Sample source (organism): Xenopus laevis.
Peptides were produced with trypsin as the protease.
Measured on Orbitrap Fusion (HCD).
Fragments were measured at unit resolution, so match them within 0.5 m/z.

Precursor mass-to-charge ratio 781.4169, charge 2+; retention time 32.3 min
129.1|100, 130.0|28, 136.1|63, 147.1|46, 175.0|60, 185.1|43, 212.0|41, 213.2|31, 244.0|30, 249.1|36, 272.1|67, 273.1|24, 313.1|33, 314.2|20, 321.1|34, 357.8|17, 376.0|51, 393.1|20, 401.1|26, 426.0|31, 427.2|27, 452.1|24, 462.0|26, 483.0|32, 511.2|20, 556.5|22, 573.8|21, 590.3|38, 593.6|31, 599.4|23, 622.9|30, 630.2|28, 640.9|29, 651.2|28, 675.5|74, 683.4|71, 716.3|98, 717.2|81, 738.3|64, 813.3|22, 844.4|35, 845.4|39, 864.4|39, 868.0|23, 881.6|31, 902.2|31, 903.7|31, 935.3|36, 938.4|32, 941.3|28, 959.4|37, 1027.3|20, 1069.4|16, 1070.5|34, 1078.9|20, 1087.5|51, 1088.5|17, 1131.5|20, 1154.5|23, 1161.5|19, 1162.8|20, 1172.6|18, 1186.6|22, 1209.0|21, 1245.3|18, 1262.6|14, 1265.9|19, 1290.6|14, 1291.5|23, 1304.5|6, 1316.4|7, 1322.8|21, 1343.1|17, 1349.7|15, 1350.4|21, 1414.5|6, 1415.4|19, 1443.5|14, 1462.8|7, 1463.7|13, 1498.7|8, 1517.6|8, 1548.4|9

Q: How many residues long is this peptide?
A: 13 residues long.

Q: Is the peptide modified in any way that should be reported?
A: None.

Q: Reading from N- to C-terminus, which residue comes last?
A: R = arginine.

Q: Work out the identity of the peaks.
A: y1+ (175.0), y2+ (272.1), y3+ (401.1), y7+ (844.4), y8+ (959.4), y9+ (1087.5), y10+ (1186.6), y10++ (593.6), y11+ (1349.7), y11++ (675.5), y12+ (1462.8), b3+ (376.0), b10+ (1161.5), b11+ (1290.6), y9-H2O+ (1069.4), a2+ (185.1), a11+ (1262.6), Y immonium (136.1), y9+ isotope (1088.5)

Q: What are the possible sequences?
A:
  VLYVQDSLKDEPR | 99%

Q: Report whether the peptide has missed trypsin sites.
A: Missed cleavages: 1; C-terminal to K9.